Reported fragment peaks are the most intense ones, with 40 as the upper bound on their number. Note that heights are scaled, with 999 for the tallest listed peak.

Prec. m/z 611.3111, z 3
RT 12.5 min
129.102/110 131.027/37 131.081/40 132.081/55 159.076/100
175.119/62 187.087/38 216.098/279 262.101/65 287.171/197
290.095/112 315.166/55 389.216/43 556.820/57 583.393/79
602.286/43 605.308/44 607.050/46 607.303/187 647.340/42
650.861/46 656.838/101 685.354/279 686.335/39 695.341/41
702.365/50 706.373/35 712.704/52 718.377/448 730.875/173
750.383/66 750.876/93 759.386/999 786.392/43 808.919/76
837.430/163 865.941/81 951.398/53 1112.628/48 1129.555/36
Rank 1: TGGVGGCSTPGRVWKNQK - firm, 99%
Modified residues: none
Molecular formula: C77H126N26O24S
Mass error: -2.4 ppm
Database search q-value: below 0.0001
From protein: Large ribosomal subunit protein uL3 (rplC, B2UMU0)
Taxon: Akkermansia muciniphila
Neutral mass: 1830.911 Da
Peak identities: 129.102: y1-H2O+, 131.081: a2+, 159.076: b2+, 216.098: b3+, 287.171: a4+, 315.166: b4+, 389.216: y3+, 556.820: y9++, 605.308: precursor-H2O+++, 650.861: y11++, 702.365: y12++, 730.875: y13++, 750.383: y14-H2O++, 750.876: y14-NH3++, 759.386: y14++, 808.919: y15++, 837.430: y16++, 865.941: y17++, 1112.628: y9+

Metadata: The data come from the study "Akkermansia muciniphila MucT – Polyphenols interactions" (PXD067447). Taxonomy: Akkermansia muciniphila ATCC BAA-835. Recorded for this sample: strain: MucT (ATCC BAA-835); material: cells; medium: basal medium; treatment: vehicle control; time: 12 h. Protease for the digest: trypsin. Acquisition: HCD on Orbitrap Exploris 480.